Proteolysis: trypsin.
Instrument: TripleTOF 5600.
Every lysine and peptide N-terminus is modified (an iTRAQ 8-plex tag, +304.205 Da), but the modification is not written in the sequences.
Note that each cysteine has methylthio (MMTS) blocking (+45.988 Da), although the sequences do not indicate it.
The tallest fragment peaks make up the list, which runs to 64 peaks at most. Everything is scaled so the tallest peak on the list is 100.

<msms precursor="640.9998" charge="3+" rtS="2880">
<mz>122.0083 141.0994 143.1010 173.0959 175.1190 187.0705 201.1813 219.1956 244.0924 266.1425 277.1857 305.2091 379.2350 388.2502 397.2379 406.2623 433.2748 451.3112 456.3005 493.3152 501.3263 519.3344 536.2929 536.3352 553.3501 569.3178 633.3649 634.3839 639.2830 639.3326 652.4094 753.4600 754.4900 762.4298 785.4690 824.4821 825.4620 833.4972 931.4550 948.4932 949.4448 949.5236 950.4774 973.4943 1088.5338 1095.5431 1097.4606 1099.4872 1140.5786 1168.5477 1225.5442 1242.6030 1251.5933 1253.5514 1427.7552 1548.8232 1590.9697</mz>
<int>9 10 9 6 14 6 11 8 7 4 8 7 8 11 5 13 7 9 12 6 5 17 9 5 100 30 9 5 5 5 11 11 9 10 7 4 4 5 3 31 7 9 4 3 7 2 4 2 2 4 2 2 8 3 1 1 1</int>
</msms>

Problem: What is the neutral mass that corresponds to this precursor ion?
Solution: That works out to 1919.978 Da: (m/z − 1.00728) × 3.

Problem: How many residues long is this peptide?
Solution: The peptide has 15 residues.

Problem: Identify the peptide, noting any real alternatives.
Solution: TLNEADCATVPPAIR - 0.99

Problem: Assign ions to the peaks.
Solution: {"175.1190": "y1", "456.3005": "y4", "553.3501": "y5", "652.4094": "y6", "753.4600": "y7", "973.4943": "y9", "1088.5338": "y10", "406.2623": "b1", "519.3344": "b2", "762.4298": "b4", "948.4932": "b6", "1168.5477": "b8", "501.3263": "b2-H2O", "931.4550": "b6-NH3", "187.0705": "AD internal", "244.0924": "NE internal", "379.2350": "PPAI internal"}

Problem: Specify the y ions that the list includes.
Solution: y1, y4, y5, y6, y7, y9 and y10.